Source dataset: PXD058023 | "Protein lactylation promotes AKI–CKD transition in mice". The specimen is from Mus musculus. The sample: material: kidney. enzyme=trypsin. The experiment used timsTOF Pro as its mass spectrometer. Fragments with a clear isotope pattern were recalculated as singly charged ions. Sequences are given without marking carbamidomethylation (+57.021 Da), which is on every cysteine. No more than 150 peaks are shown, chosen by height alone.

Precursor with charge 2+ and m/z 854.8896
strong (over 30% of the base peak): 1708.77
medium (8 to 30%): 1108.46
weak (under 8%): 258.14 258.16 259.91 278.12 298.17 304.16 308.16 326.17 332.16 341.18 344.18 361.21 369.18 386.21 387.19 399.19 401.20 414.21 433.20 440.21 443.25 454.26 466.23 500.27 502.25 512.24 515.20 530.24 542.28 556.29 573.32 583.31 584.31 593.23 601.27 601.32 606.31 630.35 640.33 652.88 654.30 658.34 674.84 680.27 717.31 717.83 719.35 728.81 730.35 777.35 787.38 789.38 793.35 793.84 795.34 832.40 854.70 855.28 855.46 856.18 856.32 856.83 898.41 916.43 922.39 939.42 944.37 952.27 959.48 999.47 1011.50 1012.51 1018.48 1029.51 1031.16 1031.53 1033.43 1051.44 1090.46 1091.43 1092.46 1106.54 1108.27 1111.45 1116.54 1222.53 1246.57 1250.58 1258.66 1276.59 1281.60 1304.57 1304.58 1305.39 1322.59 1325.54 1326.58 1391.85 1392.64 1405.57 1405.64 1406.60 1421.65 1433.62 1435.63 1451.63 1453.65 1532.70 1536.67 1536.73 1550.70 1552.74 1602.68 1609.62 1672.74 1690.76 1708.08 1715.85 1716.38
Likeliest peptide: SAVEK(+86.04)GEELSCEER [90%]
Calculated mass: 1707.7621 Da
Mass error: +1.5 ppm
Intensity explained: 87%
Backbone bonds with an ion: 11 of 13
Organism: Mus musculus
Measured neutral mass: 1707.765 Da
Order not fixed by the main ion series: S1-A2, E13-R14
Identified fragments: 258.14: b(3); 304.16: y(2); 369.18: b(4)-H2O; 387.19: b(4); 401.20: internal EK(+86.04)G; 433.20: y(3); 443.25: internal VEK(+86.04); 500.27: internal VEK(+86.04)G; 573.32: a(5); 583.31: b(5)-H2O; 593.23: y(4); 601.32: b(5); 630.35: a(6); 640.33: b(6)-H2O; 658.34: b(6); 680.27: y(5); 717.31: y(11)-H2O(2+); 787.38: b(7); 793.35: y(6); 898.41: b(8)-H2O; 916.43: b(8); 922.39: y(7); 1011.50: b(9)-H2O; 1029.51: b(9); 1033.43: y(8)-H2O; 1051.44: y(8); 1091.43: y(9)-NH3; 1108.46: y(9); 1116.54: b(10); 1304.58: y(10)-H2O; 1322.59: y(10); 1433.62: y(11)-H2O; 1451.63: y(11); 1532.70: y(12)-H2O; 1550.70: y(12); 1708.77: precursor